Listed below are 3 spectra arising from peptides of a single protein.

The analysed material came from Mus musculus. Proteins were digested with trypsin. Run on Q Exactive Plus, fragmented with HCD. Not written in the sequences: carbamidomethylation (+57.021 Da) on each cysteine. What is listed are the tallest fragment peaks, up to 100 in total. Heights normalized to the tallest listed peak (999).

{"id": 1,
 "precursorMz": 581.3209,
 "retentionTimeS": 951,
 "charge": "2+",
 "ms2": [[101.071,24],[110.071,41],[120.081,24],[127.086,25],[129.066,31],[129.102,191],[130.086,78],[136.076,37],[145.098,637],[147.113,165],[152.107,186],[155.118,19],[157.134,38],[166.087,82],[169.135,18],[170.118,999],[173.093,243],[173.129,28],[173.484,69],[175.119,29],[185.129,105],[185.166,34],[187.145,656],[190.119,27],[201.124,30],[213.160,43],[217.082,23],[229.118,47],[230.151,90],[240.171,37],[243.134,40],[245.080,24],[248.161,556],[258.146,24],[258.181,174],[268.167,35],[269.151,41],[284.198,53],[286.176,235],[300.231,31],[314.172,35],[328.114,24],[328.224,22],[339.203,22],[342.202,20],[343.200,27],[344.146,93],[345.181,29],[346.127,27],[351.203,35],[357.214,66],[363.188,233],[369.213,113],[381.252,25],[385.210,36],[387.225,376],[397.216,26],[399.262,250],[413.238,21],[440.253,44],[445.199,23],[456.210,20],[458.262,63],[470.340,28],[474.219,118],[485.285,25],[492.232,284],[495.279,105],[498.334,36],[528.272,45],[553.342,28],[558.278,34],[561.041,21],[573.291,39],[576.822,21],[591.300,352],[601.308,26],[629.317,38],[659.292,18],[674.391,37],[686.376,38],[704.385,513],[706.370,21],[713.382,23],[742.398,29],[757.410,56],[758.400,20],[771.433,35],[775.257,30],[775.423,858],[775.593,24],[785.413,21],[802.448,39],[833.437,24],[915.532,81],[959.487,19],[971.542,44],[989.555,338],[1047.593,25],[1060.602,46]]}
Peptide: TAK(+86.04)ALVEDTK [highly likely, 90%]
Assigned peaks:
- 129.102: y1-H2O
- 130.086: y1-NH3
- 145.098: a2
- 147.113: y1
- 157.134: AL-CO internal
- 173.093: b2
- 185.129: AL internal
- 185.166: LV-CO internal
- 201.124: VE-CO internal
- 213.160: LV internal
- 217.082: DT internal
- 229.118: VE internal
- 230.151: y2-H2O
- 245.080: ED internal
- 248.161: y2
- 284.198: ALV internal
- 286.176: b5²⁺
- 328.114: EDT-H2O internal
- 342.202: LVE internal
- 344.146: VED internal
- 345.181: y3-H2O
- 346.127: EDT internal
- 357.214: AK(+86.04)A internal
- 363.188: y3
- 369.213: b3-H2O
- 387.225: b3
- 399.262: K(+86.04)AL internal
- 413.238: ALVE internal
- 440.253: b4-H2O
- 458.262: b4
- 474.219: y4-H2O
- 492.232: y4
- 495.279: y8²⁺
- 553.342: b5-H2O
- 573.291: y5-H2O
- 591.300: y5
- 686.376: y6-H2O
- 704.385: y6
- 757.410: y7-H2O
- 758.400: y7-NH3
- 775.423: y7
- 971.542: y8-H2O
- 989.555: y8

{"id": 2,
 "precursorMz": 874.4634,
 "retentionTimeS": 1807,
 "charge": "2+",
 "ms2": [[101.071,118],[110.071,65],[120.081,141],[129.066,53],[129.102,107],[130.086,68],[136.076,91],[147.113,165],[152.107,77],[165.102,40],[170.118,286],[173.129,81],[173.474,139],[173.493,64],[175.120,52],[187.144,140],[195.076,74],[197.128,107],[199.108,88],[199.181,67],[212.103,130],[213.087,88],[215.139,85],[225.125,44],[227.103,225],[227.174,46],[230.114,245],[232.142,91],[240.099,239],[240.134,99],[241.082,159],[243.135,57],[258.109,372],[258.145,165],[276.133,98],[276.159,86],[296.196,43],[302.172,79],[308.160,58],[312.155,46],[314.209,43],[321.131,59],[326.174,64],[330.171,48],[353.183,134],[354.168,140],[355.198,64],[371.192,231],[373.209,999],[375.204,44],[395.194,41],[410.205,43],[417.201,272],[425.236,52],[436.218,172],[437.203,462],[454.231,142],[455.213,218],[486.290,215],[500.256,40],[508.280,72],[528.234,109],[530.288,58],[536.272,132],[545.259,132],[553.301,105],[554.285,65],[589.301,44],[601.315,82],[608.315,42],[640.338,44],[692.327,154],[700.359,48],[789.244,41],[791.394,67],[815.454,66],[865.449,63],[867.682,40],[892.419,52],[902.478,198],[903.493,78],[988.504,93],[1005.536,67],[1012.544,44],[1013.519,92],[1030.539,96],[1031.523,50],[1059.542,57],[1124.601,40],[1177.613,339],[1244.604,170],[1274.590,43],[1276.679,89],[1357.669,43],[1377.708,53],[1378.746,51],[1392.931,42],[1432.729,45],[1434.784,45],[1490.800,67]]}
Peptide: QELTVFQSK(+86.04)DIPEK [highly likely, 90%]
Assigned peaks:
- 101.071: a1
- 120.081: immonium F
- 129.102: y1-H2O
- 130.086: y1-NH3
- 147.113: y1
- 187.144: LT-CO internal
- 197.128: LT-H2O internal
- 199.108: PE-CO internal
- 215.139: LT internal
- 225.125: EL-H2O internal
- 227.103: PE internal
- 230.114: a2
- 240.099: b2-H2O
- 241.082: b2-NH3
- 243.135: EL internal
- 258.109: b2
- 258.145: y2-H2O
- 276.133: FQ internal
- 276.159: y2
- 296.196: LTV-H2O internal
- 302.172: SK(+86.04) internal
- 314.209: LTV internal
- 353.183: b3-H2O
- 354.168: b3-NH3
- 355.198: y3-H2O
- 371.192: b3
- 373.209: y3
- 375.204: VFQ internal
- 417.201: SK(+86.04)D internal
- 454.231: b4-H2O
- 455.213: b4-NH3
- 486.290: y4
- 545.259: QSK(+86.04)D internal
- 553.301: b5-H2O
- 554.285: b5-NH3
- 589.301: y9²⁺
- 601.315: y5
- 700.359: b6-H2O
- 815.454: y6
- 865.449: precursor-H2O²⁺
- 902.478: y7
- 1012.544: y8-H2O
- 1013.519: y8-NH3
- 1030.539: y8
- 1177.613: y9
- 1244.604: b10-H2O
- 1276.679: y10
- 1377.708: y11
- 1490.800: y12

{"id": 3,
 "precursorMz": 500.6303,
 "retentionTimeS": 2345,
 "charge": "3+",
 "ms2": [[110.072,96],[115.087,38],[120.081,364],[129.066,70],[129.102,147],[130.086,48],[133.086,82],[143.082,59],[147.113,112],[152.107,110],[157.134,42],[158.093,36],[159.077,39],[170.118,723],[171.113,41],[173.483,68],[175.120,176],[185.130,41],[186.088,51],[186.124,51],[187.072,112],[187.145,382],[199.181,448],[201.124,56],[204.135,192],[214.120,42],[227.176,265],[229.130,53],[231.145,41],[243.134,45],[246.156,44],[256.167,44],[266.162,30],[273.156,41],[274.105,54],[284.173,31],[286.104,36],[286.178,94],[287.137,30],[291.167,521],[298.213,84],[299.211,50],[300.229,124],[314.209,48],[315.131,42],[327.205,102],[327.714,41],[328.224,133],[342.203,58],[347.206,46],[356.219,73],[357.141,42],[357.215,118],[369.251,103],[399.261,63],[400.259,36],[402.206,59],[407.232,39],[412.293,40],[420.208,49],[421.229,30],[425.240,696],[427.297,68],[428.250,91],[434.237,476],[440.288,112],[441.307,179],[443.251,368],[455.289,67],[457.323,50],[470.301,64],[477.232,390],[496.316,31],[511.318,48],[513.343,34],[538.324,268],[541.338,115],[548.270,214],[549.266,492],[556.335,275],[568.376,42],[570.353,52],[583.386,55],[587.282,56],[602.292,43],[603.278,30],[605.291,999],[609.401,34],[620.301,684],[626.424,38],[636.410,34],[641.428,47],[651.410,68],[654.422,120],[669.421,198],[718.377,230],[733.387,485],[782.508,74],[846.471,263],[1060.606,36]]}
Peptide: LLAAAK(+86.04)LLADSTAR [highly likely, 90%]
Assigned peaks:
- 158.093: y1-NH3
- 175.120: y1
- 199.181: a2
- 214.120: AAA internal
- 227.176: b2
- 229.130: y2-NH3
- 246.156: y2
- 256.167: LAA internal
- 274.105: ADS internal
- 298.213: b3
- 327.205: LAAA internal
- 327.714: b6²⁺
- 347.206: y3
- 357.215: AAK(+86.04) internal
- 369.251: b4
- 399.261: AK(+86.04)L internal
- 412.293: a5
- 425.240: y12³⁺
- 428.250: AAAK(+86.04) internal
- 434.237: y4
- 440.288: b5
- 441.307: K(+86.04)LL internal
- 470.301: AAK(+86.04)L internal
- 549.266: y5
- 602.292: y6-H2O
- 603.278: y6-NH3
- 620.301: y6
- 626.424: a6
- 636.410: b6-H2O
- 654.422: b6
- 733.387: y7
- 846.471: y8
- 1060.606: y9

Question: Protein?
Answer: Talin-2 (Tln2, Q71LX4).